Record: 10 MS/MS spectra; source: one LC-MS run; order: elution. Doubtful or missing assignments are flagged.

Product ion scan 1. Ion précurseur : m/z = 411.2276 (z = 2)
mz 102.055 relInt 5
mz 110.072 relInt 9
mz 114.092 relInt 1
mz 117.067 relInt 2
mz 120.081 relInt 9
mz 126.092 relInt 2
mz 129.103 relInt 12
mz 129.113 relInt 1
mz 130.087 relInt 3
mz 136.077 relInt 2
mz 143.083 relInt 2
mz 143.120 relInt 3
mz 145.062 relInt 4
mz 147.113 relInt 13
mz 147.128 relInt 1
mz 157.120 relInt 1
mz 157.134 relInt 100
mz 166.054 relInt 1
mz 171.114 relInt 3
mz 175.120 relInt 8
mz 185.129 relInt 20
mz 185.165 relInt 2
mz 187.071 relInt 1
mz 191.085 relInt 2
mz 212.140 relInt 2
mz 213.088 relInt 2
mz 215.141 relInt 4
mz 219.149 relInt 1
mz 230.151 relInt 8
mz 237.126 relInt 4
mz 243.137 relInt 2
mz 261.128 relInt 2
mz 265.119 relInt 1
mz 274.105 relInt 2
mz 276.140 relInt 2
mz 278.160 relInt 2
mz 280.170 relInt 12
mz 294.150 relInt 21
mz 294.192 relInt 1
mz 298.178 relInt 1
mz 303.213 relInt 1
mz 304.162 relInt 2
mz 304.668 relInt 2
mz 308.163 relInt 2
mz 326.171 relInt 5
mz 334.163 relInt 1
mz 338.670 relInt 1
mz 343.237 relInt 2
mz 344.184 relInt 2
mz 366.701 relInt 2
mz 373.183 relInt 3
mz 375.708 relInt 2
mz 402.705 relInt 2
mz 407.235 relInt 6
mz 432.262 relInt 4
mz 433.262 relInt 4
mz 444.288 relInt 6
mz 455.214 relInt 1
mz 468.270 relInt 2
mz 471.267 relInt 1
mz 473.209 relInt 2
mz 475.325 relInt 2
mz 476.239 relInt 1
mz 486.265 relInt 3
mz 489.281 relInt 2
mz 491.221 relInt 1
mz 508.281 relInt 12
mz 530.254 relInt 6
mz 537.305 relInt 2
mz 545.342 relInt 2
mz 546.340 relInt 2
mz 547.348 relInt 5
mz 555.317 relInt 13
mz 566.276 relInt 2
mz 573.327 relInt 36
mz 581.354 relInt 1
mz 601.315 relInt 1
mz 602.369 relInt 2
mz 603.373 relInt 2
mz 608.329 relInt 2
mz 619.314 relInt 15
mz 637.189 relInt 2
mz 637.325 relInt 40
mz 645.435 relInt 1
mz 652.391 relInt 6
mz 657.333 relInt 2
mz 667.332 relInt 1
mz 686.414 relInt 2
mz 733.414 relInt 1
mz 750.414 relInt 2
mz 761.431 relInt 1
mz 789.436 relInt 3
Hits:
1. AIETIM[Oxidation]K 95%
Precursor neutral mass: 820.441 Da
Assignments: 102.055 imm(E), 129.103 y1-H2O, 130.087 y1-NH3, 147.113 y1, 157.134 a2, 185.129 b2, 215.141 int TI, 230.151 y2-CH4SO, 243.137 int IE, 261.128 int IM[Oxidation], 276.140 y2-H2O, 294.150 y2, 326.171 int IET-H2O, 343.237 y3-CH4SO, 344.184 int IET, 366.701 y6-H2O^2+, 375.708 y6^2+, 407.235 y3, 491.221 int ETIM[Oxidation], 508.281 y4, 573.327 y5-CH4SO, 619.314 y5-H2O, 637.325 y5, 657.333 b6-H2O, 686.414 y6-CH4SO, 750.414 y6

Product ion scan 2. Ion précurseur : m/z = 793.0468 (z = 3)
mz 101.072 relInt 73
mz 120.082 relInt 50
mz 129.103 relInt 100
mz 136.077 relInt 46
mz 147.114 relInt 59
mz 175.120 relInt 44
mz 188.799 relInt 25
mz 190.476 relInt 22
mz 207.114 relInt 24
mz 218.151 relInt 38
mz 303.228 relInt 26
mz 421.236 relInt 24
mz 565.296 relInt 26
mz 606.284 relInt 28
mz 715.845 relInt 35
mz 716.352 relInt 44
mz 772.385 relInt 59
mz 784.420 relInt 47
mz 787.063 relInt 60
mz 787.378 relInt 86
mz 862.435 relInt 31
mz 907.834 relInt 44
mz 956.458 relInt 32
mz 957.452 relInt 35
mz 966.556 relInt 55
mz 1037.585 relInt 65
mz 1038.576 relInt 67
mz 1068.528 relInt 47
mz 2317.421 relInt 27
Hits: not identified
Precursor neutral mass: 2376.119 Da

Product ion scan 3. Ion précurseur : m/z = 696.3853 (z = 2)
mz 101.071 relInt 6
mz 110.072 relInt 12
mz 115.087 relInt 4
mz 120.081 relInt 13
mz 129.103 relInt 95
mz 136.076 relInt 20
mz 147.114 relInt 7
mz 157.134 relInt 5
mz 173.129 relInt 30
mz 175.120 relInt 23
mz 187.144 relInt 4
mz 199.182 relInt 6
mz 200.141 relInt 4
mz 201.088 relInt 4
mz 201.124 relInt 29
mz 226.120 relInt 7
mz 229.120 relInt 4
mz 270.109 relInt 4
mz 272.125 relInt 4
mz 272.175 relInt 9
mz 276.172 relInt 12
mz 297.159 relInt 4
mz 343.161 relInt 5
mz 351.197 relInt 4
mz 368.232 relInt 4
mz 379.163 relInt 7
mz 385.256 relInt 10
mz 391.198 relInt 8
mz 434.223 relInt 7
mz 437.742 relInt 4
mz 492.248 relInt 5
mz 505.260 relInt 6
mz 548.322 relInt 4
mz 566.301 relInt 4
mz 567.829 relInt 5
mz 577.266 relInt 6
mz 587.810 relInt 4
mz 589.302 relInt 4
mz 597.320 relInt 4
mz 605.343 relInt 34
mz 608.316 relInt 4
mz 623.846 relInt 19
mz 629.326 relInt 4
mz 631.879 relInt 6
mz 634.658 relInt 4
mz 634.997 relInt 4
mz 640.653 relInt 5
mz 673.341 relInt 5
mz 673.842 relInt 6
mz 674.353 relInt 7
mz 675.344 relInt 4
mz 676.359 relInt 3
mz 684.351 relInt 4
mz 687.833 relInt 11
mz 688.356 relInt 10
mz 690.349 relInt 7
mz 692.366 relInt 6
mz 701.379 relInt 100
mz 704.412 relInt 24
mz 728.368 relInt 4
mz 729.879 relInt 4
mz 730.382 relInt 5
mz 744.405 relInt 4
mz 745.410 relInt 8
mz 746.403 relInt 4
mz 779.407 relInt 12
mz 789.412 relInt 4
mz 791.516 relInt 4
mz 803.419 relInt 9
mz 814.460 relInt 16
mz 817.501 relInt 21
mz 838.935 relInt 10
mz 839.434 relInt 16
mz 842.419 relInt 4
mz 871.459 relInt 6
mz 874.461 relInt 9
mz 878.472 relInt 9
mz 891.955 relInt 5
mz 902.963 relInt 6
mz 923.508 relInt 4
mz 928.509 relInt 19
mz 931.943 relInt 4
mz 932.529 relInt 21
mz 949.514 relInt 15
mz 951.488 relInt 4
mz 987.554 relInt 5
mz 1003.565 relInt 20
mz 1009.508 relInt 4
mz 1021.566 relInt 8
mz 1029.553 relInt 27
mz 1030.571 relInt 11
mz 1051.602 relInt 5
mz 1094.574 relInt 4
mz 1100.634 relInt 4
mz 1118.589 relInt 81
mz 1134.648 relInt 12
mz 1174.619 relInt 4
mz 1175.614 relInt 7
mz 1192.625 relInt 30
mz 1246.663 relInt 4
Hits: unknown
Precursor neutral mass: 1390.756 Da
Seems to contain ions of: FKDADLVGYPLR/2 at m/z 697.38, with 175.120 y1, 276.172 b2, 385.256 y3, 391.198 b3, 548.322 y4, 577.266 b5, 605.343 y5, 690.349 b6, 704.412 y6, 789.412 b7, 1118.589 y10

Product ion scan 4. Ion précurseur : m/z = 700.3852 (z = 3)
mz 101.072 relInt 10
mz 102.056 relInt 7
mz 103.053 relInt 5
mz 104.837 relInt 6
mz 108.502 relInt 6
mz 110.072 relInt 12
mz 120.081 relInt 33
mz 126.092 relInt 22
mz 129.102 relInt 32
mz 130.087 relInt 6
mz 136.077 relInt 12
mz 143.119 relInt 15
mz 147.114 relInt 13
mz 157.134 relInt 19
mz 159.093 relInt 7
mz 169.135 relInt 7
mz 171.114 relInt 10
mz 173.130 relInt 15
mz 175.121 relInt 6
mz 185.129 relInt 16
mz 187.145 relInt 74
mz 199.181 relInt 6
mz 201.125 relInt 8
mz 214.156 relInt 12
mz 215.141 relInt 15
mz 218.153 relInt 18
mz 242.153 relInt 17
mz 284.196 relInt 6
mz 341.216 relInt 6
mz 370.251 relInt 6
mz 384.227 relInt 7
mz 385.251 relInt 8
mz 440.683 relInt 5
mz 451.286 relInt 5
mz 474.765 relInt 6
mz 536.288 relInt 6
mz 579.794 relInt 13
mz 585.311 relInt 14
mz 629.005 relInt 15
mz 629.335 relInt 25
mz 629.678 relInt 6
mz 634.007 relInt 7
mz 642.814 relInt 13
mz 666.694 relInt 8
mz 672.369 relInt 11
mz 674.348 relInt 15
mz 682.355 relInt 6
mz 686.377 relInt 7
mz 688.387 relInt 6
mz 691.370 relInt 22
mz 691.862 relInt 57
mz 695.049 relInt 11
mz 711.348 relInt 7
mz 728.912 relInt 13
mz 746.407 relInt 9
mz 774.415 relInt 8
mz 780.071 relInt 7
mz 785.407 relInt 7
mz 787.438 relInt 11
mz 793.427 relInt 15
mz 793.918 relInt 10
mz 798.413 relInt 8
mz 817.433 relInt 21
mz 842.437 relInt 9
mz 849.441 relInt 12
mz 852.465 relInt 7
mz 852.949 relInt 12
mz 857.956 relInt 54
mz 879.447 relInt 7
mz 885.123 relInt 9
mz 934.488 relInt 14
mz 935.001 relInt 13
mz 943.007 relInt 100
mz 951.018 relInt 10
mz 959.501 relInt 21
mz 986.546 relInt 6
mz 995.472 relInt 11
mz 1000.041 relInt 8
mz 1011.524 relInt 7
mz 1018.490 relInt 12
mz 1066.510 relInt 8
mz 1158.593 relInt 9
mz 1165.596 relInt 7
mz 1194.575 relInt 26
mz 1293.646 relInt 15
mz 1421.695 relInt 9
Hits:
1. TLK[Acetyl]EEIRQEIAQWREK 99%
Precursor neutral mass: 2098.134 Da
Assignments: 101.072 imm(Q), 102.056 imm(E), 126.092 imm(K(ac)-NH3), 129.102 y1-H2O, 130.087 y1-NH3, 143.119 imm(K(ac)), 147.114 y1, 159.093 imm(W), 187.145 a2, 215.141 b2, 385.251 b3, 585.311 b9^2+, 629.005 y14^3+, 629.335 y14^3+ iso1, 672.369 y10^2+, 728.912 y11^2+, 746.407 y5, 793.427 y12^2+, 817.433 y6, 849.441 y13-NH3^2+, 857.956 y13^2+, 934.488 y14-NH3^2+, 943.007 y14^2+
Looks chimeric with: LAGGVAVIQVGAATETEMKEK/3 at m/z 701.38, with 185.129 b2, 242.153 b3, 995.472 y8, 1066.510 y9, 1194.575 y11, 1293.646 y12

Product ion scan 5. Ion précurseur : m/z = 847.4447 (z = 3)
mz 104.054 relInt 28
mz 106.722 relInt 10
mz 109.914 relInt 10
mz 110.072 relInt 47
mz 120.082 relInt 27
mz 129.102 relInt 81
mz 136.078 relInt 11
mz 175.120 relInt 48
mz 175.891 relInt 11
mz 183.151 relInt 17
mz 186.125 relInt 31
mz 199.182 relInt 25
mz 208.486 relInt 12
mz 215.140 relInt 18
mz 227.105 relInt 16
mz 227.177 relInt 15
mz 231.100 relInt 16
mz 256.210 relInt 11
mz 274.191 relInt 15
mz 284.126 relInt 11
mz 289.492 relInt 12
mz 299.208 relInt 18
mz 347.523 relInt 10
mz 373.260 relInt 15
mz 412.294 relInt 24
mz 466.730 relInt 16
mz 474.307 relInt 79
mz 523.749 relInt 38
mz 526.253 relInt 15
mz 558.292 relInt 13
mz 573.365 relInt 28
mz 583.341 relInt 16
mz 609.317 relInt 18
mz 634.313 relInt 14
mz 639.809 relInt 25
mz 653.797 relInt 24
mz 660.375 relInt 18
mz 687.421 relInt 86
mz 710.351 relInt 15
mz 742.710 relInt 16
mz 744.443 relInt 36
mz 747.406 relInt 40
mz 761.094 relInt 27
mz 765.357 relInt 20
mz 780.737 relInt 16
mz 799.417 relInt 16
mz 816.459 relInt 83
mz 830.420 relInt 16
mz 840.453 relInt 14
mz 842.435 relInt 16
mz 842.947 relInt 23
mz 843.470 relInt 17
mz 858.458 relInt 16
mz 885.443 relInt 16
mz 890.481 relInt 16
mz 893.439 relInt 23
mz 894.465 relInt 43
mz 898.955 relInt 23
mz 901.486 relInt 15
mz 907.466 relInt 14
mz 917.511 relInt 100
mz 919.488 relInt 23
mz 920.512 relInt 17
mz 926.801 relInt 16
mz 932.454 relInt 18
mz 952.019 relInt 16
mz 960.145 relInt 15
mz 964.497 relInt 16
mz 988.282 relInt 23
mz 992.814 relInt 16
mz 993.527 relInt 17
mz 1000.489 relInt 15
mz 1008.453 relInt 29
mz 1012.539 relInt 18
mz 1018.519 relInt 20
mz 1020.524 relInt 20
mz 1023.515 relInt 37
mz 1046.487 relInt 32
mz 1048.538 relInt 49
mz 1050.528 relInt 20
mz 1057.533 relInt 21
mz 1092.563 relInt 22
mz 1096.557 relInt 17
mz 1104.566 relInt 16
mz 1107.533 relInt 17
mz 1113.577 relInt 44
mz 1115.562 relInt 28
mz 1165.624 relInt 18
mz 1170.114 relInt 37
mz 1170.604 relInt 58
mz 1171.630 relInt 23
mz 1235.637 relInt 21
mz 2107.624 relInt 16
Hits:
1. FGKNALIPELGETFEFSSGEVIR 90%
Precursor neutral mass: 2539.312 Da
Assignments: 120.082 imm(F), 175.120 y1, 660.375 y6, 744.443 b7, 747.406 y7, 894.465 y8, 898.955 y16^2+, 932.454 b17-NH3^2+, 1023.515 y9, 1104.566 y20^2+, 1170.604 y10

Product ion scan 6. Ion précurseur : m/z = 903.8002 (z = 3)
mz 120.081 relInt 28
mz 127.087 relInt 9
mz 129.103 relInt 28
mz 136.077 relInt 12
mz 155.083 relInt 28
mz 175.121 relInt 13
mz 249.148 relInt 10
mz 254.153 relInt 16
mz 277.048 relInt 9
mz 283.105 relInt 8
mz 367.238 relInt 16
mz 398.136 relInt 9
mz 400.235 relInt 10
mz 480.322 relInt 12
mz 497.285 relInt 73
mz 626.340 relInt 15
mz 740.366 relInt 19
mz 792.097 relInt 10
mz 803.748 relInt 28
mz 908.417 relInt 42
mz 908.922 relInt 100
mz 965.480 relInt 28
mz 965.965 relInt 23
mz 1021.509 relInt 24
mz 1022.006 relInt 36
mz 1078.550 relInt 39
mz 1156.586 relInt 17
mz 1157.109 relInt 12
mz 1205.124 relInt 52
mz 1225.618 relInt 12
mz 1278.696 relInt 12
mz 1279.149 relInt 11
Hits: unidentified
Precursor neutral mass: 2708.379 Da

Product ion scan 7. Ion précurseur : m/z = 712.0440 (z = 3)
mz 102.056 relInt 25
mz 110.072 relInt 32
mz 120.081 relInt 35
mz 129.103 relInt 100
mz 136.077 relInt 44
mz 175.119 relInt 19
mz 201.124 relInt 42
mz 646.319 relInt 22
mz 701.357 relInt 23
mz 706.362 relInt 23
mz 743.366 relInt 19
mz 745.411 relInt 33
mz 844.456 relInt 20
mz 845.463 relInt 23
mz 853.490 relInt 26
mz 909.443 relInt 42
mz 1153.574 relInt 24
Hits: unidentified
Precursor neutral mass: 2133.110 Da

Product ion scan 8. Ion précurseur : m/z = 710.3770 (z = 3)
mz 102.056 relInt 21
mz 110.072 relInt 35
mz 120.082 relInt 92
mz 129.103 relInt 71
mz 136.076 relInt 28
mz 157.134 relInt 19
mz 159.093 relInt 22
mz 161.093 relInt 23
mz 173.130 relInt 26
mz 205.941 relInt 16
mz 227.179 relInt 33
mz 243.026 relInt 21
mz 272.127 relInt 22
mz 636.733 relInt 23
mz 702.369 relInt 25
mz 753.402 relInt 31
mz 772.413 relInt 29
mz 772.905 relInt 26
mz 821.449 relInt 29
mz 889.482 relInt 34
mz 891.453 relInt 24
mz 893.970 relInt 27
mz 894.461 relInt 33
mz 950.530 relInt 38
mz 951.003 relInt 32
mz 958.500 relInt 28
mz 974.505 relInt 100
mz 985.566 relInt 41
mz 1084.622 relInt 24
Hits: no confident match
Precursor neutral mass: 2128.109 Da

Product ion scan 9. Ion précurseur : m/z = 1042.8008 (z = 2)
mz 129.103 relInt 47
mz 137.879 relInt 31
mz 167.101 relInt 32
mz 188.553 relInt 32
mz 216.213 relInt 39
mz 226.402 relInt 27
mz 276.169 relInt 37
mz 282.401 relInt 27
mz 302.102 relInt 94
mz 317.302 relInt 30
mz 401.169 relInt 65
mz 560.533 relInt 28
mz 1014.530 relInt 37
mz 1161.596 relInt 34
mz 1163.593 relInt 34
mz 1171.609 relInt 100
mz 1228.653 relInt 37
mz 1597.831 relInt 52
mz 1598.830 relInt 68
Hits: no reliable match
Precursor neutral mass: 2083.587 Da

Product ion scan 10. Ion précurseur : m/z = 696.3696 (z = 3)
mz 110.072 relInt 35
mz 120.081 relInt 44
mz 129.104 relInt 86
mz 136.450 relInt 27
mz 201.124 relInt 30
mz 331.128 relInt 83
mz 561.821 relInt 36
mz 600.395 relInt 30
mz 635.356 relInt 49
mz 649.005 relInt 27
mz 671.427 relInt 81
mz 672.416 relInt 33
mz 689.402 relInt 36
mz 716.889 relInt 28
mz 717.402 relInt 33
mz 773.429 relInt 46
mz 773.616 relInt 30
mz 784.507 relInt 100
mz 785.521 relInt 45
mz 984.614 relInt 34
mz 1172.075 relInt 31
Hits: no confident match
Precursor neutral mass: 2086.087 Da

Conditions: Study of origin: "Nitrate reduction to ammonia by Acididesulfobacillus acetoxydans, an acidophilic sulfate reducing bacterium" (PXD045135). The sample originates from Acididesulfobacillus acetoxydans. Recorded for this sample: strain: DSM 29876; material: cells; medium: anoxic basal medium with glycerol and yeast extract; time: mid-exponential phase; treatment: nitrate as electron acceptor (20 mM nitrate). Enzyme used for proteolysis: trypsin. Instrument: Orbitrap Exploris 480 (fragmentation by HCD).